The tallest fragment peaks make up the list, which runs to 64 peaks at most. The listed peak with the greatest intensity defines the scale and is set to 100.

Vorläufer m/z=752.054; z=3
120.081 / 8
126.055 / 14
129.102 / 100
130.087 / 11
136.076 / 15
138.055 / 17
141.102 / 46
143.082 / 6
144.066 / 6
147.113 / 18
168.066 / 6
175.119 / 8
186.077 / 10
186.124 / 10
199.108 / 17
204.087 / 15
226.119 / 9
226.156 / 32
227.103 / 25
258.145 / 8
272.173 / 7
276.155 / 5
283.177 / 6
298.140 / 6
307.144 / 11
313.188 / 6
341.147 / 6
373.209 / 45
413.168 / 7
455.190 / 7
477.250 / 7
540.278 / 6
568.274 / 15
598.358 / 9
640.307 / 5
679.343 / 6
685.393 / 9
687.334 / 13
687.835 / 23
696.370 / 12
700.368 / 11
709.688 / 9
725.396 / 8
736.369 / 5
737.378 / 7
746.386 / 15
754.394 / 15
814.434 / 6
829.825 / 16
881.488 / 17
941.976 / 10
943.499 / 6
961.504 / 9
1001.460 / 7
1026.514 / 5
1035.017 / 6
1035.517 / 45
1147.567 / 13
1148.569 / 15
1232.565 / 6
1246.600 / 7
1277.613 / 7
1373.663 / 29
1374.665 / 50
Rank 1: [Carbamidomethyl]-KPQDNLKPEGEFESPKPEK
Assignment confidence: 0.60
Competing matches: K[Carbamidomethyl]PQDNLKPEGEFESPKPEK, 0.15; KPQDNLK[Carbamidomethyl]PEGEFESPKPEK, 0.05
Measured neutral mass: 2253.140 Da
Ions assigned under the best match: 147.11 (y1 +K) | 276.16 (y2 +E) | 373.21 (y3 +P) | 598.36 (y5 +PK) | 685.39 (y6 +S) | 814.43 (y7 +E) | 961.50 (y8 +F) | 1147.57 (y10 +GE) | 1373.66 (y12 +PE) | 687.33 (y12++) | 1035.02 (y18++) | 186.12 (b1 +[Carbamidomethyl]-K) | 283.18 (b2 +P) | 640.31 (b5 +QDN) | 881.49 (b7 +LK) | 129.10 (y1-H2O) | 130.09 (y1-NH3) | 258.15 (y2-H2O) | 943.50 (y8-H2O) | 736.37 (b6-NH3) | 313.19 (internal SPK) | 341.15 (internal PQD) | 413.17 (internal PEGE) | 455.19 (internal PQDN) | 568.27 (internal PQDNL) | 696.37 (internal PQDNLK) | 120.08 (immonium F) | 1148.57 (y10 isotope)

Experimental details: Source organism: Bombyx mori. The protein sample was treated with trypsin for digestion. Recorded with HCD fragmentation (instrument: Q Exactive HF).